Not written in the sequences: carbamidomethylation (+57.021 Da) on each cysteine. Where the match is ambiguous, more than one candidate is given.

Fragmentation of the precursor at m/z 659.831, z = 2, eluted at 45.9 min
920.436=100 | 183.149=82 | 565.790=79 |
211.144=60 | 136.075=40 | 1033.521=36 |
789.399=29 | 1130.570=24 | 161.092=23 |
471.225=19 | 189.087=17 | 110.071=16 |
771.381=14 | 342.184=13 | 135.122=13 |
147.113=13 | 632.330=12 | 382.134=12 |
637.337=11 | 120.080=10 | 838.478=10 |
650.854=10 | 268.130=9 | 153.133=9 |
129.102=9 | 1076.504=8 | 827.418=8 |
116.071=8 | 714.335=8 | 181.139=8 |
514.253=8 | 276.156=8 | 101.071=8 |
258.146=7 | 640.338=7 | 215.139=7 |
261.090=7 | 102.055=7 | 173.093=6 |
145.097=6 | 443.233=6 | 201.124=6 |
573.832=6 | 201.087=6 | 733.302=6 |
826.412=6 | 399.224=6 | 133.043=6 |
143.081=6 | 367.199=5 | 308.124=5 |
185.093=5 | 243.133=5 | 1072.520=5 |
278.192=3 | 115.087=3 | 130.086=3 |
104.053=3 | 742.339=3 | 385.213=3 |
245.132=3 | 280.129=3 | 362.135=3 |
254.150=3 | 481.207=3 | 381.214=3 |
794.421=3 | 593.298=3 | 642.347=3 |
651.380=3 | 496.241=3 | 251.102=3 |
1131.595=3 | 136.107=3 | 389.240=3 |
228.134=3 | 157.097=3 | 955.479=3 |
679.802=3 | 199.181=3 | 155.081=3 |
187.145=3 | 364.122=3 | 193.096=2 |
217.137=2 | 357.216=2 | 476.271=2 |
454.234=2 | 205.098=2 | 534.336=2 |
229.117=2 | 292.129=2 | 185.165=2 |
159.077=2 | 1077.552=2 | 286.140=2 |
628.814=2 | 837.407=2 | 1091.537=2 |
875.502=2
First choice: TSPLMEPSSIEK, 99%
Mods: none | Bond coverage: 8 of 11 | Organism: Homo sapiens | Neutral mass: 1317.647 Da
Peak identities: 147.113 (y1 +K) | 276.156 (y2 +E) | 389.240 (y3 +I) | 476.271 (y4 +S) | 789.399 (y7 +EPS) | 920.436 (y8 +M) | 1033.521 (y9 +L) | 1130.570 (y10 +P) | 565.790 (y10^2+) | 189.087 (b2 +TS) | 286.140 (b3 +P) | 399.224 (b4 +L) | 129.102 (y1-H2O) | 130.086 (y1-NH3) | 642.347 (y6-H2O) | 771.381 (y7-H2O) | 268.130 (b3-H2O) | 381.214 (b4-H2O) | 161.092 (a2) | 258.146 (a3) | 342.184 (int. PLM) | 471.225 (int. PLME) | 514.253 (int. PSSIE) | 102.055 (imm. E) | 104.053 (imm. M)

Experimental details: The analysed material came from Homo sapiens. Recorded for this sample: strain: HCA2-hTert; material: primary fibroblasts; genotype: ATG7 knockout; treatment: heavy SILAC labeling (13C6 Arg, 13C6 Lys); time: 4 days of labeling; medium: SILAC MEM with 15% dialyzed FBS; setting: confluent quiescent culture. Ion dissociation was performed by HCD.